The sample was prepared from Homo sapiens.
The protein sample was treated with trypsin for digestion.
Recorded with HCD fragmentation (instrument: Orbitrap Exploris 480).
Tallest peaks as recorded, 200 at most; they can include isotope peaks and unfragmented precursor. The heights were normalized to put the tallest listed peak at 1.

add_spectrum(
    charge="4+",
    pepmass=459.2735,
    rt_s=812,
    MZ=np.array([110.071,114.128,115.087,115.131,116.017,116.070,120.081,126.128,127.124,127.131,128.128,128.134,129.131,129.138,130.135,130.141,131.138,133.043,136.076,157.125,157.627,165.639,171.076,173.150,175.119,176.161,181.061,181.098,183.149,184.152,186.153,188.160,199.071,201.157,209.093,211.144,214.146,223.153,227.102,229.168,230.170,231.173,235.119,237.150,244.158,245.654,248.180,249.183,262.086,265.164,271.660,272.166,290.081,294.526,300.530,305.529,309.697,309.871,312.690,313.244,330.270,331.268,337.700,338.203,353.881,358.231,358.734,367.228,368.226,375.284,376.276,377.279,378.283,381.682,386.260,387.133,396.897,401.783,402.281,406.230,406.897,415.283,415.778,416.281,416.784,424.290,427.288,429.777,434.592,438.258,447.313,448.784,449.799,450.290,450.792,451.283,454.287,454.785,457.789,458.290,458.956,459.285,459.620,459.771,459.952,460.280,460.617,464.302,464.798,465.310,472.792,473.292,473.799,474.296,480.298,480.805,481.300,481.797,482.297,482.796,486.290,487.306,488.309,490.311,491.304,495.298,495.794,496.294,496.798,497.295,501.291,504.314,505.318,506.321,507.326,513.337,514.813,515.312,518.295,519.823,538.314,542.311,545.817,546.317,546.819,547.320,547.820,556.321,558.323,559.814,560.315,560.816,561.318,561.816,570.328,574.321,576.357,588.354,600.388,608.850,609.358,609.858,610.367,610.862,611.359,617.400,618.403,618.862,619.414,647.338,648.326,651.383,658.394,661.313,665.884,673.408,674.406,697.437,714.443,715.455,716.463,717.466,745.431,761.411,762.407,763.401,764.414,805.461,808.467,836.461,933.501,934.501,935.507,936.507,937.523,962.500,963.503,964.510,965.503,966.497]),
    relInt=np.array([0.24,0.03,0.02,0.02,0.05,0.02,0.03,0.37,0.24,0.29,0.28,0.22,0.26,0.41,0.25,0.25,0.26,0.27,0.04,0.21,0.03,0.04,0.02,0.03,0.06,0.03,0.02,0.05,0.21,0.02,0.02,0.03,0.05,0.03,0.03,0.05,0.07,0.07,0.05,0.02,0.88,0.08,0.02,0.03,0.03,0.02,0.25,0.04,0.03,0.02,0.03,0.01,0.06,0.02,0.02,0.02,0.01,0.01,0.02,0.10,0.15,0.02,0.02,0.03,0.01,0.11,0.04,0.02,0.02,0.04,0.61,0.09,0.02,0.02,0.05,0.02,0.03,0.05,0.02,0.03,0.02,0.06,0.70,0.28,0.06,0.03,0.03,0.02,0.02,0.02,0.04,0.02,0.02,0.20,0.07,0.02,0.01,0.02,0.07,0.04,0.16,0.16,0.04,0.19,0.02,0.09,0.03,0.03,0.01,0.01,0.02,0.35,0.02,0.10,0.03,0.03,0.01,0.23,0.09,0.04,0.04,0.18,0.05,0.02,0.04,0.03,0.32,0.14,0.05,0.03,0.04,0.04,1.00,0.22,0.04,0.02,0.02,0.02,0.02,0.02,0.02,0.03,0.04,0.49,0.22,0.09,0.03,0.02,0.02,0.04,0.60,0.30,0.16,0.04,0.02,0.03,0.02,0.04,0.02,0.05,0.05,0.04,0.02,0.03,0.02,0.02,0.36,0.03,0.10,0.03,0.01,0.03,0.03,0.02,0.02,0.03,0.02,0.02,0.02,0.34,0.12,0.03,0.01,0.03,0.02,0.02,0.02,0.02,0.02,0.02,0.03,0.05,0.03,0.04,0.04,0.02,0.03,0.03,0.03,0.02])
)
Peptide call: (+229.16)-KDK(+229.16)C(+57.02)EPLEK(+229.16)
Est. probability: 80%
Also possible: K(+229.16)DK(+229.16)C(+57.02)EPLEK(+229.16), probability 15%
Ion assignments, assuming the first:
ion	m/z
y2+	505.32
intact tag	230.17
b3++	415.78
y1+	376.28
b5++	560.32
reporter ion	129.14
reporter ion	126.13
y3+	618.40
b2+	473.29
y4+	715.46
b4++	495.79
b5++ iso1	560.82
reporter ion	127.13
reporter ion	128.13
b3++ iso1	416.28
Imm-C(cam)	133.04
reporter ion	131.14
reporter ion	129.13
reporter ion	130.14
reporter ion	130.14
reporter ion	127.12
reporter ion	128.13
y2+ iso1	506.32
int. PL-CO	183.15
y2-H2O+	487.31
b5++ iso2	561.32
a1+	330.27
b4++ iso1	496.29
y4+ iso1	716.46
y4++	358.23
b2+ iso1	474.30
y1+ iso1	377.28
intact tag iso1	231.17
b3++ iso2	416.78
int. C(+57.02)E	290.08
int. PL	211.14
b4++ iso2	496.80
int. EP	227.10
y2-H2O+ iso1	488.31
y2+ iso2	507.33
y4++ iso1	358.73
b5++ iso3	561.82
int. EP-H2O	209.09
y4+ iso2	717.47
y2-H2O++	244.16
b2++	237.15
int. C(+57.02)E-CO	262.09
int. K(+229.16)C(+57.02)E	647.34
b6+++	406.23
y3-H2O+	600.39
int. PL-CO iso1	184.15
int. C(+57.02)EP	387.13
int. K(+229.16)C(+57.02)	518.30
y1+ iso2	378.28